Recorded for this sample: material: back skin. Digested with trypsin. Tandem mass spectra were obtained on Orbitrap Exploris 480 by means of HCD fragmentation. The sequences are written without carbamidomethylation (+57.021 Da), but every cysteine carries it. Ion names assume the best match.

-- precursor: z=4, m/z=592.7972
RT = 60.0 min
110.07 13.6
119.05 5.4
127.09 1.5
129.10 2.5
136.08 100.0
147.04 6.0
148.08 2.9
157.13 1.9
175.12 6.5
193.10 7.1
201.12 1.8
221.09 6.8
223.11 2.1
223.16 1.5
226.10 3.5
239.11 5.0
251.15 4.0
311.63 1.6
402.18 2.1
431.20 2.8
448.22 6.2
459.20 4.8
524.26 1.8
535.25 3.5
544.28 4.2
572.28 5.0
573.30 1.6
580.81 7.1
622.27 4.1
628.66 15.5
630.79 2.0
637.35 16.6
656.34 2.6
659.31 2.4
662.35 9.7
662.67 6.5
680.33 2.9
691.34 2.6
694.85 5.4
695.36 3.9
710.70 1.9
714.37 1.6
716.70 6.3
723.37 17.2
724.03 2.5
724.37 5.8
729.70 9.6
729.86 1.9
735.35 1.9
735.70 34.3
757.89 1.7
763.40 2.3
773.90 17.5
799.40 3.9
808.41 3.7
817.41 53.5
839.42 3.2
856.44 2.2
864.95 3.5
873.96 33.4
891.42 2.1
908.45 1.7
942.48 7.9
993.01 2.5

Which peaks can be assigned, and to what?
175.12 y1, 448.22 y4, 535.25 y5, 691.34 y7, 891.42 y9, 524.26 y10++, 580.81 y11++, 637.35 y12++, 694.85 y13++, 723.37 y14++, 773.90 y15++, 817.41 y16++, 873.96 y17++, 942.48 y18++, 628.66 y18+++, 993.01 y19++, 662.35 y19+++, 716.70 y20+++, 735.70 y21+++, 221.09 b2, 622.27 b5, 311.63 b5++, 735.35 b6, 839.42 b15++, 402.18 y8-NH3++, 714.37 y14-H2O++, 808.41 y16-H2O++, 864.95 y17-H2O++, 908.45 b17-H2O++, 193.10 a2, 201.12 internal-LS, 223.16 internal-HL-CO, 239.11 internal-TH, 251.15 internal-HL, 459.20 internal-GYTH, 110.07 imm(H), 136.08 imm(Y)

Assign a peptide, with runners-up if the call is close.
YGYTHLSTGDLLRAEVGSGSER
Reliability: 99%

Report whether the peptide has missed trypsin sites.
The missed-cleavage count is 1, with no cut after R13.

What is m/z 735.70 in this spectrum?
m/z 735.70 corresponds to y21+++, i.e. the last 21 residues (GYTHLSTGDLLRAEVGSGSER), charge 3+.

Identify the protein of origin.
Adenylate kinase isoenzyme 1 (AK1, A0A6J0TPN0, Pogona vitticeps), residues 33 to 54.